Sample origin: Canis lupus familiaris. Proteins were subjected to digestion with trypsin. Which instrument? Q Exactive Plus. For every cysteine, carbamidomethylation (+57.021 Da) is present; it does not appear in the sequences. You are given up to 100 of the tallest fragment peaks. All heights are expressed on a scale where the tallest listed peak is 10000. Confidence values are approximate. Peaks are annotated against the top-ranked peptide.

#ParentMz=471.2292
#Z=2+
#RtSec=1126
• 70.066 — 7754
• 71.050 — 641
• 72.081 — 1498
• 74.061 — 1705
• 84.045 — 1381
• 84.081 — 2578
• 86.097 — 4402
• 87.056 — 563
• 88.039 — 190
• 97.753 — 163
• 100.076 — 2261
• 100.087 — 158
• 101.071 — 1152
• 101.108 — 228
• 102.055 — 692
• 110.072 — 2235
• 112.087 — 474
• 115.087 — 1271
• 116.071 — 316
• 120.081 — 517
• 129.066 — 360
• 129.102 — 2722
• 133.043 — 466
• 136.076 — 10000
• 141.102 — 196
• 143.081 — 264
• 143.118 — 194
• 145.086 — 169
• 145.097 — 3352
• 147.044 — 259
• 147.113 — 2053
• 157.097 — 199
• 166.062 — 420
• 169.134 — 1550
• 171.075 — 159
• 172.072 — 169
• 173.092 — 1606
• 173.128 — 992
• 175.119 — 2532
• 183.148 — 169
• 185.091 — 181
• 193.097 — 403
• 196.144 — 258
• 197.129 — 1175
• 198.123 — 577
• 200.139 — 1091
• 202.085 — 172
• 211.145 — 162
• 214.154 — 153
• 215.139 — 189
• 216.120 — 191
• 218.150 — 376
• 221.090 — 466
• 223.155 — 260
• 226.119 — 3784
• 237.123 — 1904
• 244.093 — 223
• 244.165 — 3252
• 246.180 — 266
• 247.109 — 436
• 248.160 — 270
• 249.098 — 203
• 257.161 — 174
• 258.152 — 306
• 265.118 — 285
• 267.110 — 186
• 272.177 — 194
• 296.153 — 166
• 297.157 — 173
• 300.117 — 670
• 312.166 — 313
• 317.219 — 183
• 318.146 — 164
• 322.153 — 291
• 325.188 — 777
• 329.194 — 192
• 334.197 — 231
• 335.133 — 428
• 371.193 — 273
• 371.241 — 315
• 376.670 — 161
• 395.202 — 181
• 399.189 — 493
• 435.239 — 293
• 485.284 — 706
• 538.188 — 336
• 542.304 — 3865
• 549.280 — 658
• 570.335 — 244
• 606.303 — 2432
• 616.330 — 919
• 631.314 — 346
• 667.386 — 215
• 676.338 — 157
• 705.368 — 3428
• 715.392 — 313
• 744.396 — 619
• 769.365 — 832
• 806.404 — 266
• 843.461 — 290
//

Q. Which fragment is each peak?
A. 74.061 [imm(T)], 86.097 [imm(L/I)], 87.056 [imm(N)], 112.087 [imm(R-NH3)], 136.076 [imm(Y)], 145.097 [a2], 173.092 [b2], 175.119 [y1], 318.146 [b3-H2O], 322.153 [y2], 335.133 [YGN internal], 371.241 [y3-CH4SO], 376.670 [y6-NH3++], 435.239 [y3], 485.284 [y4-CH4SO], 542.304 [y5-CH4SO], 549.280 [y4], 606.303 [y5], 705.368 [y6-CH4SO], 769.365 [y6]

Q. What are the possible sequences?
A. ATYGNIM[Oxidation]R (very strong)

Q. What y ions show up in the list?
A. y1, y2, y3, y4, y5 and y6.

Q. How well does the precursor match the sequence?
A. Compared with the calculated m/z (471.2291), the error amounts to +0.2 ppm.

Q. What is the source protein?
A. Laminin subunit alpha-2 (LAMA2, A0A8P0SPP3), residues 1340 to 1347; it is shared, with other genes numbering 5.